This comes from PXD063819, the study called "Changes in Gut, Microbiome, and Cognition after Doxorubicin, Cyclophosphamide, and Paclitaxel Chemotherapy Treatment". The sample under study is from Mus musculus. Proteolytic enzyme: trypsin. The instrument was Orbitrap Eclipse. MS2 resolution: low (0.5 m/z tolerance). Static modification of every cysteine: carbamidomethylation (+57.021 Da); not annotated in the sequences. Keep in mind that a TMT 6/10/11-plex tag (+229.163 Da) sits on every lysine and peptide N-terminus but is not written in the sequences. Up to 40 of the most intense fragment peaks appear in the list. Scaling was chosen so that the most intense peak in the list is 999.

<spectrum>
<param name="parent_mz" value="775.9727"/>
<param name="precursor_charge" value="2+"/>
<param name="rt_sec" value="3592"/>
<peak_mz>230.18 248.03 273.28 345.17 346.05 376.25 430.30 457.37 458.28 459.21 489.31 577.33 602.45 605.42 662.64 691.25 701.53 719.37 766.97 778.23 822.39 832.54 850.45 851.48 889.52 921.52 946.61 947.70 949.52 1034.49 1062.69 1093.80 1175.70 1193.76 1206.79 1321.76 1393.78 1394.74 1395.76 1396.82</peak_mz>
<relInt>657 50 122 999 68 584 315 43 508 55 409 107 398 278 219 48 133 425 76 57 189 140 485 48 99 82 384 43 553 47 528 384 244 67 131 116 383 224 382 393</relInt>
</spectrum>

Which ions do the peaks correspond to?
345.17 = b_1; 376.25 = y_1; 949.52 = b_7; 1062.69 = b_8; 458.28 = b_2; 850.45 = b_6; 719.37 = b_5; 489.31 = y_2; 602.45 = y_3; 946.61 = y_7; 1093.80 = y_8; 430.30 = a_2; 605.42 = b_3; 1175.70 = b_9; 822.39 = a_6; 832.54 = y_5; 701.53 = y_4; 1206.79 = y_9; 577.33 = a_3; 889.52 = y_6; 921.52 = a_7; 766.97 = prec-H2O 2+; 459.21 = b_2 isotope; 851.48 = b_6 isotope; 1034.49 = a_8; 947.70 = y_7 isotope

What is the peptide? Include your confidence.
DIFGGMVLLK - 99%

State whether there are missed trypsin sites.
None were missed.

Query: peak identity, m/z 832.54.
m/z 832.54, ion y_5, the last 5 residues (MVLLK), charge 1+.

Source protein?
Long-chain fatty acid transport protein 4 (Slc27a4, Q91VE0), residues 52 to 61.

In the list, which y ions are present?
y1, y2, y3, y4, y5, y6, y7, y8 and y9.